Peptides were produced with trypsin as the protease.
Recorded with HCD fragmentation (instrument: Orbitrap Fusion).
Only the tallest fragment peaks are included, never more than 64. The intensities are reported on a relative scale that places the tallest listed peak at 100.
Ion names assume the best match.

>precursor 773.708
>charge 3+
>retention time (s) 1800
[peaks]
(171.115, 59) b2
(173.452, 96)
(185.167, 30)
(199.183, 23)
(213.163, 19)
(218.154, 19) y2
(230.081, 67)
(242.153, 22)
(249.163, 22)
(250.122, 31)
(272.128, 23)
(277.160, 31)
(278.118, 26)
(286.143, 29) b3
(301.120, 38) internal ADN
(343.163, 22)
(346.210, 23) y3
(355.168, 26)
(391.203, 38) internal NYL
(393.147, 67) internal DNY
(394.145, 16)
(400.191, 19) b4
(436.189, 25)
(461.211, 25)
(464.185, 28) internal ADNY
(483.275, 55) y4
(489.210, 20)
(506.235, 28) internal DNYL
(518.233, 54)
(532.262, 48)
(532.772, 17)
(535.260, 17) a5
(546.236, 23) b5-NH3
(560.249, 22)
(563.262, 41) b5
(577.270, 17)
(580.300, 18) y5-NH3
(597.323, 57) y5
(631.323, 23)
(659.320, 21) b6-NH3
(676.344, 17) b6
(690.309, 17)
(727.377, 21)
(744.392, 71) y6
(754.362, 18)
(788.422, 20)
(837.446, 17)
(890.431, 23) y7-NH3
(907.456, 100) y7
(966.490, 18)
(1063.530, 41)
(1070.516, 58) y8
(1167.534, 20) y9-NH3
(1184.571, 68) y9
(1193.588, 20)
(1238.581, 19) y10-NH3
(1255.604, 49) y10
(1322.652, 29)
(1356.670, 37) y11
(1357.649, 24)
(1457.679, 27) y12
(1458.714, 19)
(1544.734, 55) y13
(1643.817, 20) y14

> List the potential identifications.
VADNYLVSTTANYYFNHQAK (0.99)

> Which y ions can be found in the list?
y2, y3, y4, y5, y6, y7, y8, y9, y10, y11, y12, y13 and y14.

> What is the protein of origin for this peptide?
Outer membrane protein transport protein, Ompp1/FadL/TodX family (HMPREF0397_0080, D5RA45), residues 343 to 362.